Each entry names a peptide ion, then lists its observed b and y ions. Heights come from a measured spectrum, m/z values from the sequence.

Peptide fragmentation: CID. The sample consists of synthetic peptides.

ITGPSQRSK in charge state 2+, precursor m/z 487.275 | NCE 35
147.113	1	y1
215.139	7	b2
234.145	1	y2
272.160	1	b3
303.172	1	y5++
351.698	10	y6++
369.213	2	b4
370.706	1	b7++
380.209	100	y7++
390.246	4	y3
414.222	3	b8++
430.733	64	y8++
456.245	6	b5
518.305	4	y4
584.304	3	b6
605.337	5	y5
702.389	12	y6
740.405	2	b7
759.411	39	y7
827.437	3	b8
860.458	5	y8

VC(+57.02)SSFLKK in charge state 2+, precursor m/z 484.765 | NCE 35
147.113	3	y1
260.106	22	b2
275.208	4	y2
311.700	1	y5++
347.138	3	b3
355.216	1	y6++
388.292	3	y3
434.170	1	b4
435.231	58	y7++
535.360	4	y4
581.239	1	b5
622.392	9	y5
694.323	5	b6
709.424	100	y6
822.418	5	b7
869.455	13	y7

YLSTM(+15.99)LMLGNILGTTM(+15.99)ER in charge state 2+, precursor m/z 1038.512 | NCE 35
304.162	1	y2
364.187	1	b3
451.197	5	y3
465.234	1	b4
552.245	19	y4
554.277	1	y10++
612.270	2	b5
653.292	15	y5
676.339	2	y12++
710.314	100	y6
725.354	9	b6
806.399	6	y14++
823.398	67	y7
856.394	15	b7
900.439	9	y16++
936.482	18	y8
969.478	21	b8
1026.500	6	b9
1050.525	19	y9
1107.546	100	y10
1140.543	11	b10
1220.630	52	y11
1253.627	45	b11
1351.671	31	y12
1366.711	49	b12
1423.732	10	b13
1464.755	14	y13
1524.780	8	b14
1611.790	4	y14
1625.828	2	b15
1712.838	1	y15
1772.863	2	b16
1799.870	3	y16
1901.906	5	b17
1912.954	1	y17

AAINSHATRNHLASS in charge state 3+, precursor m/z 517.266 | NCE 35
193.082	11	y2
256.166	5	b3
264.119	2	y3
297.653	1	b6++
333.172	1	b7++
370.208	3	b4
377.203	2	y4
383.696	1	b8++
443.230	3	y8++
457.241	3	b5
461.746	2	b9++
478.749	7	y9++
518.768	1	b10++
547.279	19	y10++
587.297	34	b11++
590.794	38	y11++
594.299	3	b6
628.305	1	y6
643.839	40	b12++
647.816	71	y12++
665.337	6	b7
679.358	77	b13++
704.358	100	y13++
722.874	28	b14++
739.877	21	y14++
766.384	1	b8
784.406	1	y7
885.454	1	y8
922.485	1	b9
956.491	2	y9
1036.528	1	b10
1093.550	1	y10
1173.587	1	b11

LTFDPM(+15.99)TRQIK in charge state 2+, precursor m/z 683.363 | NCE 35
215.139	8	b2
260.197	2	y2
323.206	1	y5++
362.207	1	b3
388.255	2	y3
396.723	1	y6++
445.250	82	y7++
477.234	50	b4
502.763	9	y8++
544.357	16	y4
553.769	6	b9++
574.287	1	b5
576.298	24	y9++
610.311	6	b10++
626.821	12	y10++
645.404	5	y5
721.323	2	b6
792.440	2	y6
822.370	1	b7
889.492	100	y7
978.471	2	b8
1004.519	6	y8
1106.530	7	b9
1151.588	4	y9
1219.614	14	b10
1252.635	1	y10

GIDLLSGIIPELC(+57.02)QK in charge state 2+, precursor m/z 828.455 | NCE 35
275.171	1	y2
286.140	1	b3
399.224	3	b4
435.202	4	y3
512.308	5	b5
529.289	1	y9++
548.286	4	y4
572.805	1	y10++
599.340	6	b6
629.347	1	y11++
656.361	4	b7
677.329	1	y5
685.889	1	y12++
743.403	1	y13++
769.445	29	b8
774.381	100	y6
799.945	1	y14++
882.529	51	b9
887.466	35	y7
979.582	1	b10
1000.550	6	y8
1057.571	17	y9
1108.625	2	b11
1144.603	19	y10
1221.709	4	b12
1257.687	3	y11
1370.771	1	y12
1381.740	1	b13
1485.798	1	y13
1509.798	1	b14